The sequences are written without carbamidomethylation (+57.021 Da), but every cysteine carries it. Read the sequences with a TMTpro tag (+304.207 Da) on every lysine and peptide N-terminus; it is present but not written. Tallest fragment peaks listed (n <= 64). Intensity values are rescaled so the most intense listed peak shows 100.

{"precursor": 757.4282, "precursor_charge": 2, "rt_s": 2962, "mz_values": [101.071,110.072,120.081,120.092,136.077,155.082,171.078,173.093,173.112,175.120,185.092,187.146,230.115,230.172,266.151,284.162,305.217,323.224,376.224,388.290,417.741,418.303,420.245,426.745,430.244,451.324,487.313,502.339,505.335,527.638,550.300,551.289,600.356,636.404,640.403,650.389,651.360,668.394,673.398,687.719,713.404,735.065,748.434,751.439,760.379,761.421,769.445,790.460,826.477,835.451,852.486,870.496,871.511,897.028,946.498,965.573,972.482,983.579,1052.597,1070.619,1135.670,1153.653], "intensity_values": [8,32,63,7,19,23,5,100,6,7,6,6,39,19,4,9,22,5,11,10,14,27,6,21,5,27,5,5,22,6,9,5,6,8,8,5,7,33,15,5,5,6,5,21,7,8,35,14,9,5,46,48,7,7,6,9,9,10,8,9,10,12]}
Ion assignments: y2 +PG 173.093, y3 +G 230.115, b1 +L 418.303, b2 +S 505.335, b3 +Y 668.394, b4 +T 769.445, b5 +T 870.496, b6 +I 983.579, b7 +S 1070.619, y2-H2O 155.082, b3-H2O 650.389, b4-H2O 751.439, b5-H2O 852.486, b6-H2O 965.573, b7-H2O 1052.597, b8-H2O 1153.653, a3 640.403, precursor-H2O++ 748.434, imm(Y) 136.077, intact tag 305.217
Matches:
1. LSYTTISTLGPG | 99%
Monoisotopic mass: 1512.8360 Da
Error: +3.9 ppm
Explained intensity: 54%
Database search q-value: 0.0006
Species: Mus musculus
Order taken from the database: T8-L9, P11-G12

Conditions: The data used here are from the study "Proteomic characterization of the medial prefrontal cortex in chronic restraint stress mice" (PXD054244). Organism of origin: Mus musculus. Recorded for this sample: material: medial prefrontal cortex. The peptides result from digestion with trypsin. Mass spectrometer: Orbitrap Fusion Lumos.